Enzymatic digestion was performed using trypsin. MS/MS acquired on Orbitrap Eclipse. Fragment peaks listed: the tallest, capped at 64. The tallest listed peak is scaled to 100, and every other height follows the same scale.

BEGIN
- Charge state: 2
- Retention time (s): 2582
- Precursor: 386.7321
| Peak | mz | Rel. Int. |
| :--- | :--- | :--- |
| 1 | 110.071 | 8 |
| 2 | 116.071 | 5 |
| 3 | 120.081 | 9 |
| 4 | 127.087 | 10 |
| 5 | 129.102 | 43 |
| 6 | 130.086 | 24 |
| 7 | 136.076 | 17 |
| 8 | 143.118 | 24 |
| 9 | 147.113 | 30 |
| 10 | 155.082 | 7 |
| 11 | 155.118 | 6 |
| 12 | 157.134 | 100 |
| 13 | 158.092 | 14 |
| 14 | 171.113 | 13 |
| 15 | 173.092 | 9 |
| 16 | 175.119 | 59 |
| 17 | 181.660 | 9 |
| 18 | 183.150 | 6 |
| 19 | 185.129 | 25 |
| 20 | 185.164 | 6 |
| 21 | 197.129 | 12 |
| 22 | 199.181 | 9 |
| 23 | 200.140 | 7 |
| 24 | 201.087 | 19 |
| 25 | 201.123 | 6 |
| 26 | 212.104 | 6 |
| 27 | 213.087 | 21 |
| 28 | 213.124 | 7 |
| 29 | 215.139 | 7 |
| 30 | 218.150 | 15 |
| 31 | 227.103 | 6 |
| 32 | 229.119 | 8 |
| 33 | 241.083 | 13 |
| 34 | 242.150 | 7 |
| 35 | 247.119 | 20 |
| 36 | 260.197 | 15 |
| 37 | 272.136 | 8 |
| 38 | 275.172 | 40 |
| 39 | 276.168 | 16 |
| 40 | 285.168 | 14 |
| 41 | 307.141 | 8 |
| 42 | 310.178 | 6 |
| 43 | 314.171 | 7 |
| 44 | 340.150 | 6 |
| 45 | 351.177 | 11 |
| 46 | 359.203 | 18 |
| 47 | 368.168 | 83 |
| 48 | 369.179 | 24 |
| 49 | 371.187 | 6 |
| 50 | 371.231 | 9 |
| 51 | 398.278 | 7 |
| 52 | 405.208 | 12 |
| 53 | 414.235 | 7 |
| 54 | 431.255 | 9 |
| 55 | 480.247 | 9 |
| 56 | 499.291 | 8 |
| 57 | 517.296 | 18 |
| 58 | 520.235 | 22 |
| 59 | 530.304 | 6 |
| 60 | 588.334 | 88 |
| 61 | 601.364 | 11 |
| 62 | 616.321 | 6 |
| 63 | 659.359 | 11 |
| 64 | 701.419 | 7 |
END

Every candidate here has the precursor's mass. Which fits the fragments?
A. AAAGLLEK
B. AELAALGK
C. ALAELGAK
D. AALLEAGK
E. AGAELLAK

C (ALAELGAK). Tally of matched b and y ions: 2 for A, 4 for B, 7 for C, 4 for D and 3 for E.

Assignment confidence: secure, 99%
Interpreted peaks:
129.102 → y1-H2O
130.086 → y1-NH3
147.113 → y1
157.134 → a2
185.129 → b2
200.140 → y2-H2O
201.123 → y2-NH3
218.150 → y2
242.150 → int(LGA)
275.172 → y3
314.171 → int(LAE)
371.231 → y4-NH3
499.291 → y5-H2O
517.296 → y5
588.334 → y6
701.419 → y7